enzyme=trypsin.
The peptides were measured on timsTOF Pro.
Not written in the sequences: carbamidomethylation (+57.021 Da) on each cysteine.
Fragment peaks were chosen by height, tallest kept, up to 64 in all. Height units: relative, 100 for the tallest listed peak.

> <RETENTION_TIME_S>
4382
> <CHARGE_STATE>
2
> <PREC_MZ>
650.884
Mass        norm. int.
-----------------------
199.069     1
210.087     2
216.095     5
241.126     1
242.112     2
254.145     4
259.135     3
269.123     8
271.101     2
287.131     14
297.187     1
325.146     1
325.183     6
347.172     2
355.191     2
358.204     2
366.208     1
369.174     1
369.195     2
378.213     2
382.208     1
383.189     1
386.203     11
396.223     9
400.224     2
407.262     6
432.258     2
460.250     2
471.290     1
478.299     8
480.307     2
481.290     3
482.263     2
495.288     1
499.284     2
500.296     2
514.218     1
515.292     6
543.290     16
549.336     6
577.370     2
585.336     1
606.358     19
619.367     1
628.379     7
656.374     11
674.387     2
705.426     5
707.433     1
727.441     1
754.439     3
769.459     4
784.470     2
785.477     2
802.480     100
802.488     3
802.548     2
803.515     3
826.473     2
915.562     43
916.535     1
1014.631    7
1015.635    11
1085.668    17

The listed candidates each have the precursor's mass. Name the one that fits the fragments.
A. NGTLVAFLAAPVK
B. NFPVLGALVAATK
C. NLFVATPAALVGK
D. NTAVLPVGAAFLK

Selected: D, NTAVLPVGAAFLK. The counts of b and y ions that match are 2 for A, 0 for B, 0 for C and 13 for D.

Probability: 99%
Peaks accounted for:
199.069 b(2)-NH3
216.095 b(2)
259.135 a(3)
269.123 b(3)-H2O
287.131 b(3)
325.183 internal-PVGA
347.172 internal-GAAF
358.204 a(4)
369.174 b(4)-NH3
386.203 b(4)
396.223 internal-PVGAA
407.262 y(3)
471.290 a(5)
478.299 y(4)
482.263 b(5)-NH3
499.284 b(5)
543.290 internal-PVGAAF
549.336 y(5)
606.358 y(6)
705.426 y(7)
802.480 y(8)
915.562 y(9)
1014.631 y(10)
1085.668 y(11)